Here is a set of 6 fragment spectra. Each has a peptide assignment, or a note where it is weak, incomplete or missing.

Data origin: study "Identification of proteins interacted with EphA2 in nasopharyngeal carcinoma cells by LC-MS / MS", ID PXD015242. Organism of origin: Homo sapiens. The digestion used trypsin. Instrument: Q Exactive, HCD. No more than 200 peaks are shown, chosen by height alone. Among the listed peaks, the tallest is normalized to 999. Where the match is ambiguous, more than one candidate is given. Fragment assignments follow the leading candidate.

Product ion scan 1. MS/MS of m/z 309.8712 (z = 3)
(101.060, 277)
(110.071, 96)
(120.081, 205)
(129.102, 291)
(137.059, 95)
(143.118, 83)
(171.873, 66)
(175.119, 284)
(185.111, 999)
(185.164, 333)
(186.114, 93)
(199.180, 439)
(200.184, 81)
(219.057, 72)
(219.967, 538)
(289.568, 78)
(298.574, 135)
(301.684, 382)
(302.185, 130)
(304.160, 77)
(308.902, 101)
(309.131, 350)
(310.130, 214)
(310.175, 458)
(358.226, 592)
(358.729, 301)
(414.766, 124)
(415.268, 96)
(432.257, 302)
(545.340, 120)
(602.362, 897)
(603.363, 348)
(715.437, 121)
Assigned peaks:
* 175.12 = y1+
* 185.16 = a2+
* 301.68 = y5++
* 302.19 = y5++ iso1
* 304.16 = y2+
* 358.23 = y6++
* 358.73 = y6++ iso1
* 414.77 = y7++
* 415.27 = y7++ iso1
* 432.26 = y3+
* 545.34 = y4+
* 602.36 = y5+
* 603.36 = y5+ iso1
Shortlist:
#1 VLLGLKER (confidence 99%)
Molecular formula: C42H78N12O11
Cleavages seen: 7 of 7
Protein's organism: Homo sapiens

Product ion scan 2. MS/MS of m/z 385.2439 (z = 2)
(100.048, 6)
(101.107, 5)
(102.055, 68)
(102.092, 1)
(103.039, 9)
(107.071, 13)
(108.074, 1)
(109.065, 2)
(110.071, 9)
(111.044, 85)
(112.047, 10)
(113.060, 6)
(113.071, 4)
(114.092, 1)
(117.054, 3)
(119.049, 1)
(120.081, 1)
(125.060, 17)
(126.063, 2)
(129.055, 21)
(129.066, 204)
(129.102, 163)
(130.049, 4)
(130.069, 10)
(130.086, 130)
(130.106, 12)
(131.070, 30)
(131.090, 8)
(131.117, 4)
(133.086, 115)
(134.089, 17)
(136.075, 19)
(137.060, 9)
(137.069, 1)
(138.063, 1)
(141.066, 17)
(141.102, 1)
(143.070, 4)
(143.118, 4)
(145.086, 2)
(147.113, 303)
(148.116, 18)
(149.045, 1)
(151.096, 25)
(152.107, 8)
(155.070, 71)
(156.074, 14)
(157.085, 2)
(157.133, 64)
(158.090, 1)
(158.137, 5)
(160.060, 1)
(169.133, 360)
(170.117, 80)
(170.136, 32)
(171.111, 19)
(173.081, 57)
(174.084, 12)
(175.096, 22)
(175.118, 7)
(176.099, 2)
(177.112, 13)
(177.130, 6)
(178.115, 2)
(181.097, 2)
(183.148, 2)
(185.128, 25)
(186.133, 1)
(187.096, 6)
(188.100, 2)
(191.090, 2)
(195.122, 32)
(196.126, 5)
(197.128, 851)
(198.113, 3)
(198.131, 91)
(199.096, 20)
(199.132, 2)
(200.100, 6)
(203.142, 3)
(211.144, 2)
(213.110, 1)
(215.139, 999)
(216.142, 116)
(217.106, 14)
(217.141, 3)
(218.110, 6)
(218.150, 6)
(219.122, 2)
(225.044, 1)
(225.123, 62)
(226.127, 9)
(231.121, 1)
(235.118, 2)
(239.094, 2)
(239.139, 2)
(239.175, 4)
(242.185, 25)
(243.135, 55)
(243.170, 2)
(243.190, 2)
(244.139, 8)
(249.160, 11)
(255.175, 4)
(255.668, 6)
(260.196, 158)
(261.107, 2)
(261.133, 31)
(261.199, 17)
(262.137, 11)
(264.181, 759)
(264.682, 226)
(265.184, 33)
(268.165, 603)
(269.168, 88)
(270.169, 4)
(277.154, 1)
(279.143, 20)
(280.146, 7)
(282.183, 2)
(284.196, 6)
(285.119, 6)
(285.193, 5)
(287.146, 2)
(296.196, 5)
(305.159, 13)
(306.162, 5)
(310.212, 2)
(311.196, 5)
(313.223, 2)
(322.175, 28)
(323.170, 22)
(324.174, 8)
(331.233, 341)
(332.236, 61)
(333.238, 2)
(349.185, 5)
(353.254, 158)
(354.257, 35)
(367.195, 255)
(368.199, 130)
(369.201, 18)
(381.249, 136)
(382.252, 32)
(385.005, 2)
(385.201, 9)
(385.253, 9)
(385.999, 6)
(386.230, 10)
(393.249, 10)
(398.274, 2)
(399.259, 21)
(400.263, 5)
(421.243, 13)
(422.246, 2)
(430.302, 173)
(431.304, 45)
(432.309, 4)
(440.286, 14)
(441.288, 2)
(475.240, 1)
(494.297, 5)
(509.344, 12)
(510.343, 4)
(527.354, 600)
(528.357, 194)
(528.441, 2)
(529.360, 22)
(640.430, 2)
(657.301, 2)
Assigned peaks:
* 101.11 = immonium K
* 102.06 = a1+
* 129.10 = y1-H2O+
* 130.09 = y1-NH3+
* 131.09 = y1-NH3+ iso1
* 143.12 = internal-VA-CO
* 147.11 = y1+
* 148.12 = y1+ iso1
* 157.13 = internal-AI-CO
* 158.14 = internal-AI-CO iso1
* 169.13 = internal-PV-CO
* 170.14 = internal-PV-CO iso1
* 171.11 = internal-VA
* 183.15 = internal-IP-CO
* 185.13 = internal-AI
* 186.13 = internal-AI iso1
* 197.13 = internal-PV
* 198.13 = internal-PV iso1
* 211.14 = internal-IP
* 215.14 = a2+
* 216.14 = a2+ iso1
* 225.12 = b2-H2O+
* 226.13 = b2-H2O+ iso1
* 242.19 = y2-H2O+
* 243.14 = b2+
* 243.17 = y2-NH3+
* 243.19 = y2-H2O+ iso1
* 244.14 = b2+ iso1
* 255.67 = y5-NH3++
* 260.20 = y2+
* 261.20 = y2+ iso1
* 264.18 = y5++
* 264.68 = y5++ iso1
* 265.18 = y5++ iso2
* 268.17 = internal-PVA
* 269.17 = internal-PVA iso1
* 270.17 = internal-PVA iso2
* 284.20 = internal-VAI
* 310.21 = internal-IPV
* 313.22 = y3-H2O+
* 322.18 = b3-H2O+
* 331.23 = y3+
* 332.24 = y3+ iso1
* 333.24 = y3+ iso2
* 381.25 = internal-IPVA
* 382.25 = internal-IPVA iso1
* 421.24 = b4-H2O+
* 422.25 = b4-H2O+ iso1
* 430.30 = y4+
* 431.30 = y4+ iso1
* 432.31 = y4+ iso2
* 527.35 = y5+
* 528.36 = y5+ iso1
* 529.36 = y5+ iso2
Shortlist:
#1 EIPVAIK (confidence 50%)
#2 ELPVAIK (confidence 50%)
Leucine and isoleucine cannot be told apart here.

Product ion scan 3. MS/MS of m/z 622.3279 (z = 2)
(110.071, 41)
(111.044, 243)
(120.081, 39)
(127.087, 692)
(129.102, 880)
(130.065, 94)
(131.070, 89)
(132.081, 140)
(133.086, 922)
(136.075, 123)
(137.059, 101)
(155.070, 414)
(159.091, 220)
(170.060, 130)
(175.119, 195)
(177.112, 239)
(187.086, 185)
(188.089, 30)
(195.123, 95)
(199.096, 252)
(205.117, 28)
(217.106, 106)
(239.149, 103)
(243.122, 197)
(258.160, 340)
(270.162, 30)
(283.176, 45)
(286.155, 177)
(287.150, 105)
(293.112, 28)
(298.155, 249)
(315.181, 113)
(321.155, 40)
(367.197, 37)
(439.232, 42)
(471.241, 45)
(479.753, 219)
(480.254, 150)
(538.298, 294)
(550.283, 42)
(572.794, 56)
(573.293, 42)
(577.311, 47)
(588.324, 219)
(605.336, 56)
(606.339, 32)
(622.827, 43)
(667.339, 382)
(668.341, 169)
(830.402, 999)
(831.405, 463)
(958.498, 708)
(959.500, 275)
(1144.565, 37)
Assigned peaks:
* 136.08 = immonium Y
* 159.09 = immonium W
* 175.12 = y1+
* 258.16 = a2+
* 286.16 = b2+
* 321.16 = y2-NH3+
* 439.23 = y3+
* 471.24 = y7-NH3++
* 479.75 = y7++
* 480.25 = y7++ iso1
* 538.30 = y4+
* 572.79 = y8++
* 573.29 = y8++ iso1
* 577.31 = b4+
* 667.34 = y5+
* 668.34 = y5+ iso1
* 830.40 = y6+
* 831.41 = y6+ iso1
* 958.50 = y7+
* 959.50 = y7+ iso1
Shortlist:
#1 VWKYEVTYR (confidence 99%)
Molecular formula: C60H86N14O15
Cleavages seen: 7 of 8
Protein's organism: Homo sapiens

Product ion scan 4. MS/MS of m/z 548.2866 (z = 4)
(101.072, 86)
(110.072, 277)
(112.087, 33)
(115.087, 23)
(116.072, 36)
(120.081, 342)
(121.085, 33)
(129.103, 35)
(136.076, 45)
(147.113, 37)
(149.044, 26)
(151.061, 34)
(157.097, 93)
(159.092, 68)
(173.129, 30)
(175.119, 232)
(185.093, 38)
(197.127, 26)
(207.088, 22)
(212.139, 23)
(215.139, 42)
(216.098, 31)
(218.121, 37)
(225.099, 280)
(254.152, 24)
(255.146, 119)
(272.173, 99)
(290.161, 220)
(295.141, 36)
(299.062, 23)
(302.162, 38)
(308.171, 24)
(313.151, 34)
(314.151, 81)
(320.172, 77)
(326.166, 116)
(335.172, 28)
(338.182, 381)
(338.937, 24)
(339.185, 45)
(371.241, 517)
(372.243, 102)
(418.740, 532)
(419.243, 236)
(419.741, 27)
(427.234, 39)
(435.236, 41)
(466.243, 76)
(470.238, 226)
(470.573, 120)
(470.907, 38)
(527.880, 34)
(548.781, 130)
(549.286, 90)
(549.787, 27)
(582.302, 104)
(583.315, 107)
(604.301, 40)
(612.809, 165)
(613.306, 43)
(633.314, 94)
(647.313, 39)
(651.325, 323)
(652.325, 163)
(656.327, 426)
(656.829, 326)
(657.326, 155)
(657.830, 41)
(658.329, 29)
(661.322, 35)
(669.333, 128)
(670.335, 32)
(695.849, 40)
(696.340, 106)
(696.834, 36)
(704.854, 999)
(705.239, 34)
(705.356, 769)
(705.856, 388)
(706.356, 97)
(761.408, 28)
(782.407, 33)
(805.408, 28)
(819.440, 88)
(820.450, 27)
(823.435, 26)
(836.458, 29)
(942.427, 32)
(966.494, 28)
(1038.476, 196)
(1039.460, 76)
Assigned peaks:
* 101.07 = immonium Q
* 110.07 = immonium H
* 112.09 = immonium R-NH3
* 120.08 = immonium F
* 121.09 = immonium F iso1
* 157.10 = internal-PS-CO
* 175.12 = y1+
* 185.09 = internal-PS
* 197.13 = internal-VP
* 207.09 = b2-H2O+
* 216.10 = internal-SQ
* 218.12 = b4++
* 225.10 = b2+
* 255.15 = y2-NH3+
* 272.17 = y2+
* 295.14 = internal-PSQ-H2O
* 313.15 = internal-PSQ
* 320.17 = b3-H2O+
* 326.17 = b6-H2O++
* 335.17 = b6++
* 338.18 = b3+
* 339.19 = b3+ iso1
* 371.24 = y3+
* 372.24 = y3+ iso1
* 418.74 = y7++
* 419.24 = y7++ iso1
* 419.74 = y7++ iso2
* 435.24 = b4+
* 466.24 = internal-PRPD
* 470.24 = y12+++
* 470.57 = y12+++ iso1
* 470.91 = y12+++ iso2
* 582.30 = b5+
* 583.32 = y5+
* 604.30 = b11-H2O++
* 612.81 = y10++
* 613.31 = y10++ iso1
* 647.31 = y11-H2O++
* 651.33 = b6-H2O+
* 652.33 = b6-H2O+ iso1
* 656.33 = y11++
* 656.83 = y11++ iso1
* 657.33 = y11++ iso2
* 657.83 = y11++ iso3
* 669.33 = b6+
* 670.34 = b6+ iso1
* 695.85 = y12-H2O++
* 696.34 = y12-NH3++
* 704.85 = y12++
* 705.36 = y12++ iso1
* 705.86 = y12++ iso2
* 706.36 = y12++ iso3
* 761.41 = y13++
* 782.41 = b7+
* 819.44 = y7-NH3+
* 820.45 = y7-NH3+ iso1
* 966.49 = b9+
Shortlist:
#1 HSLPFSLPSQMEPRPDVPR (confidence 99%)
Molecular formula: C97H152N28O28S
Cleavages seen: 13 of 18
Protein's organism: Homo sapiens

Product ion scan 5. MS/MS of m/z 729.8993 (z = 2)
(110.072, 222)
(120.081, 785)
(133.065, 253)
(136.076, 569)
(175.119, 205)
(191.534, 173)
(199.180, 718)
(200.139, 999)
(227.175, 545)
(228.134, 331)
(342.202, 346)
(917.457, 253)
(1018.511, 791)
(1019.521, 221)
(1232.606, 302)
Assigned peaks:
* 175.12 = y1+
* 199.18 = a2+
* 227.18 = b2+
* 228.13 = internal-GGL
* 342.20 = b3+
* 917.46 = y9+
* 1018.51 = y10+
* 1019.52 = y10+ iso1
* 1232.61 = y12+
Shortlist:
#1 LLDVTGGLGTDELR (confidence 90%)
Molecular formula: C62H107N17O23
Cleavages seen: 5 of 13
Protein's organism: Homo sapiens

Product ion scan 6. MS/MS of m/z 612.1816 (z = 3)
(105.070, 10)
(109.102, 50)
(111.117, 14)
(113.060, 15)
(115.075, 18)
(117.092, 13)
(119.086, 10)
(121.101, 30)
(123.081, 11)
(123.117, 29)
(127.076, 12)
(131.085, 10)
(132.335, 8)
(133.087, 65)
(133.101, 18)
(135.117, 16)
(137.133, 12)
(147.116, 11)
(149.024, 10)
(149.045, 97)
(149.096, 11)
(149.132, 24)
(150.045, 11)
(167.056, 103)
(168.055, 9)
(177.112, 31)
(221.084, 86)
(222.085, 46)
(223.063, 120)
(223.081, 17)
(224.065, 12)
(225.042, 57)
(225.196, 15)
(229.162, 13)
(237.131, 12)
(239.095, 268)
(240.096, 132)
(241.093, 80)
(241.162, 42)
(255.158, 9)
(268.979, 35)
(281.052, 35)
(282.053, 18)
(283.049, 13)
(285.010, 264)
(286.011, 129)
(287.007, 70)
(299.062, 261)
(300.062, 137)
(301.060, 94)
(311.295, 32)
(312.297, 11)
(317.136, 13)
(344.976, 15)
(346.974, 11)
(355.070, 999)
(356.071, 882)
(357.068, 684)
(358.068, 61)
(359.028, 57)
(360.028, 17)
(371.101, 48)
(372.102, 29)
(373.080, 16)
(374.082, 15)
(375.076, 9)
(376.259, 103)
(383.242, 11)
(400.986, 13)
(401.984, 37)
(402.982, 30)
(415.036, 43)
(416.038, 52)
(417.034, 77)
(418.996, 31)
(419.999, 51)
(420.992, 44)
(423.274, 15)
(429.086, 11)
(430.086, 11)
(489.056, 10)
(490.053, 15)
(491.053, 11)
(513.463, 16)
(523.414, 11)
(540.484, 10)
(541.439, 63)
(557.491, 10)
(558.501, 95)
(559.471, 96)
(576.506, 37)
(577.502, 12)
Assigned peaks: nothing assigned
Shortlist: unassigned